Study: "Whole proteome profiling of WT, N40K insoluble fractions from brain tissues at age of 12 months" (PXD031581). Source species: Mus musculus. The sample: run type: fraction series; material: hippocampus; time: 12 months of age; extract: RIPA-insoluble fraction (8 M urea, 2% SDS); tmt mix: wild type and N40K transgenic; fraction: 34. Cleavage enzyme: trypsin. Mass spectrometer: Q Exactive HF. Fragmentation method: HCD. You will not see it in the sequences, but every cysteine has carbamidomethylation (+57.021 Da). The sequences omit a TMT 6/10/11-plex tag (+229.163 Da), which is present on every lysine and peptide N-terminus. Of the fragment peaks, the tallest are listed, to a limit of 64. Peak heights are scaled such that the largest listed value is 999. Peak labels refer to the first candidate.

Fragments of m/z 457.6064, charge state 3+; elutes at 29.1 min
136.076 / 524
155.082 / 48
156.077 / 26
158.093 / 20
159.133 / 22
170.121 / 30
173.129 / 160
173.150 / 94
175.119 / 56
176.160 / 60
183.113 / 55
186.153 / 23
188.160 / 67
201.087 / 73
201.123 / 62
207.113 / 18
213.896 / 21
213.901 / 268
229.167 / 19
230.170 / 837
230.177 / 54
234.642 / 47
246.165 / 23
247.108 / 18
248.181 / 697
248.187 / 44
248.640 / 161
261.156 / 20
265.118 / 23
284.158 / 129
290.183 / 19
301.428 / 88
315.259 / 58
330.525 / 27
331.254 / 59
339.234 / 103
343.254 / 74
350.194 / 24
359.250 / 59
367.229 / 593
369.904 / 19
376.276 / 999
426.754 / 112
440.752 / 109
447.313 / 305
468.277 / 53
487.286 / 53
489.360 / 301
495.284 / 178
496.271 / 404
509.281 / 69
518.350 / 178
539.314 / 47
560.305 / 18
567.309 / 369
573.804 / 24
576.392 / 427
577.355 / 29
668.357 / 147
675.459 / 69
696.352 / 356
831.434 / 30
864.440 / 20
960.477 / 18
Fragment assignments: 173.13 is SL-CO internal; 183.11 is SL-H2O internal; 201.09 is EA internal; 201.12 is SL internal; 230.17 is intact tag; 248.64 is b2^2+; 284.16 is b3^2+; 339.23 is a1; 359.25 is y1-NH3; 367.23 is b1; 376.28 is y1; 468.28 is a2; 489.36 is y2; 496.27 is b2; 539.31 is a3; 567.31 is b3; 576.39 is y3; 668.36 is a4; 675.46 is y4; 696.35 is b4; 864.44 is b6-H2O
Suggested sequence: HEAEVSLK
ID confidence: 0.99
Not ruled out: none
Formula: C55[13C]8H105N13[15N]2O18; Calculated monoisotopic mass: 1369.7971 Da; Bond coverage: 7 of 7; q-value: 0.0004; Residues the ladder does not order: none